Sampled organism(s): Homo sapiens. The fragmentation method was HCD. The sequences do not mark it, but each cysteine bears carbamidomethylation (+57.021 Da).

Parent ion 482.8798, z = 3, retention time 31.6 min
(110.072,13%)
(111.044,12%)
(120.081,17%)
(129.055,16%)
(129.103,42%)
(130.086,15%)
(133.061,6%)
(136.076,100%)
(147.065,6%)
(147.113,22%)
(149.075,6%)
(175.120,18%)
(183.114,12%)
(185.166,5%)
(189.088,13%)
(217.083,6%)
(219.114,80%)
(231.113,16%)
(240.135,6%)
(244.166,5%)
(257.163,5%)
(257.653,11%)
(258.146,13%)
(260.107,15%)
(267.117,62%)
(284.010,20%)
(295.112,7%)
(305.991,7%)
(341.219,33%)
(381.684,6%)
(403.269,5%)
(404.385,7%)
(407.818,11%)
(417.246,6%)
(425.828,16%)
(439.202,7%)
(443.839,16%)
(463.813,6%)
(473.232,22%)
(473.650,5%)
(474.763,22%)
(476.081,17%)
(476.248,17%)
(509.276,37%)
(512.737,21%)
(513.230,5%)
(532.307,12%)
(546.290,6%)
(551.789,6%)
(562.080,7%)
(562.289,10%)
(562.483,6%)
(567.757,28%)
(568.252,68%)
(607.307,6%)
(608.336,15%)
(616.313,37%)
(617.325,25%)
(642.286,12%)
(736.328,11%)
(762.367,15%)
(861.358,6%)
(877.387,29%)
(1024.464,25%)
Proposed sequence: YMQFDDDEKQK
Probability correct: 99%
Theoretical neutral mass: 1445.6133 Da; Explained intensity: 47%; Protein match: AP-2 complex subunit sigma (AP2S1, P53680); Position in protein: 20-30; Taxon: Homo sapiens; Order taken from the database: K9-Q10
Fragment assignments: 120.081 [imm. F], 129.103 [y1-18], 130.086 [y1-17], 136.076 [imm. Y], 147.113 [y1], 257.163 [y2-18], 257.653 [y4-18^2], 258.146 [y2-17], 260.107 [int. MQ], 267.117 [a2], 295.112 [b2], 381.684 [y6^2], 403.269 [y3], 439.202 [y7^2], 512.737 [y8^2], 532.307 [y4], 567.757 [y9-18^2], 568.252 [y9-17^2], 642.286 [y10^2], 762.367 [y6], 877.387 [y7], 1024.464 [y8]